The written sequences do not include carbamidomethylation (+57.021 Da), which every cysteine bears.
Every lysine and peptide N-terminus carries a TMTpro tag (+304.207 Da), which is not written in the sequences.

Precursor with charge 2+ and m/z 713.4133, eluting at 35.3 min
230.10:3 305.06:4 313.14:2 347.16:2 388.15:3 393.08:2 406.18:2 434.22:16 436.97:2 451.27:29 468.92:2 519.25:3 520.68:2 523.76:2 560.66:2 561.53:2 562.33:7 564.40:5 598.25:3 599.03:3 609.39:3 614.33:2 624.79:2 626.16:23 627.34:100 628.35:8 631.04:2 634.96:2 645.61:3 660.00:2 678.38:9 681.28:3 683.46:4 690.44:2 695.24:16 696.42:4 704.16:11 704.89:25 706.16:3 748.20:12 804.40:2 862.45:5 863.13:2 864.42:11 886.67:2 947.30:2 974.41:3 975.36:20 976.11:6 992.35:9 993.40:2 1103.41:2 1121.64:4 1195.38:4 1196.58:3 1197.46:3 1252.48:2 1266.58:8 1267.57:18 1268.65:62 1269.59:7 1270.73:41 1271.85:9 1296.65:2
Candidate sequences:
- EQGENIK | 95%
Modified residues: only the fixed ones
Calculated monoisotopic mass: 1424.8120 Da
Matched intensity: 25%
Bond coverage: 5 of 6
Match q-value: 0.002
Protein: Nebulin-related-anchoring protein (NRAP, Q86VF7)
Organism: Homo sapiens
Annotated peaks: 406.18 -> a1; 434.22 -> b1; 451.27 -> y1; 562.33 -> b2; 564.40 -> y2; 678.38 -> y3; 704.16 -> parent-H2O 2+; 748.20 -> b4; 862.45 -> b5; 864.42 -> y5; 974.41 -> y6-H2O; 975.36 -> b6; 992.35 -> y6; 993.40 -> y6 iso1

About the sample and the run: Material from Homo sapiens was analysed. The peptides come from proteins digested with trypsin. The fragmentation method was CID, and the measurements were made on Orbitrap Fusion Lumos. Fragment masses are of low resolution, good to about 0.5 m/z.